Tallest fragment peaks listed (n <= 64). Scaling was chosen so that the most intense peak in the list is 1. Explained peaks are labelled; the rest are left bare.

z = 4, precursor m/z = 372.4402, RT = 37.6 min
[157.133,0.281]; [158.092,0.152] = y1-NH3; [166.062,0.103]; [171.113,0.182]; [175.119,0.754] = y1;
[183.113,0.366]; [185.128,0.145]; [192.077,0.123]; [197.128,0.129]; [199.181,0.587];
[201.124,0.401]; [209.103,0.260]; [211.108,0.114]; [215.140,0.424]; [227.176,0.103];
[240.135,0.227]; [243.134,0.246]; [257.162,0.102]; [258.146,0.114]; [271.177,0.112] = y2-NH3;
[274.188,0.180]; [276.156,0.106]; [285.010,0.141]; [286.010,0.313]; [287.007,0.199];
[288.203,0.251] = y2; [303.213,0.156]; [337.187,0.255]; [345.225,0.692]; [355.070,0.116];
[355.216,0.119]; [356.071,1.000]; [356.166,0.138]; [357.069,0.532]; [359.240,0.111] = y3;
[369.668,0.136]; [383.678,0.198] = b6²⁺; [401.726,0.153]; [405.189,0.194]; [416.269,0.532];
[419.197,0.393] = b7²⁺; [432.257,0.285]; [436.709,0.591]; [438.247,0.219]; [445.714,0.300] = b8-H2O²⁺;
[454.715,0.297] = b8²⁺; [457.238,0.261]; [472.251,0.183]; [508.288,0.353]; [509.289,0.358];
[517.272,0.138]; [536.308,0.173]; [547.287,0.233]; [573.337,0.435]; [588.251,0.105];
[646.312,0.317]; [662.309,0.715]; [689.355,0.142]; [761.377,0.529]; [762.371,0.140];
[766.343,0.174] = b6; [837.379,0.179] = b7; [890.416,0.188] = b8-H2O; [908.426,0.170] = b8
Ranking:
  VHERDEAAYGALR [confident]
Molecular formula: C63H99N21O21 | Calculated mass: 1485.7324 Da | Precursor mass error: -0.5 ppm | Bond coverage: 6 of 12 | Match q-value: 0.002 | Source protein: Proteasome activator complex subunit 2 (Psme2, P97372) | Position in protein: 191-203 | Protein's organism: Mus musculus | Peptide ends: one end was not made by the enzyme | Residues the ladder does not order: V1-E6, Y9-G10

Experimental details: The biological source of the sample is Mus musculus. The peptides result from digestion with trypsin. Acquisition: HCD on Orbitrap Exploris 480.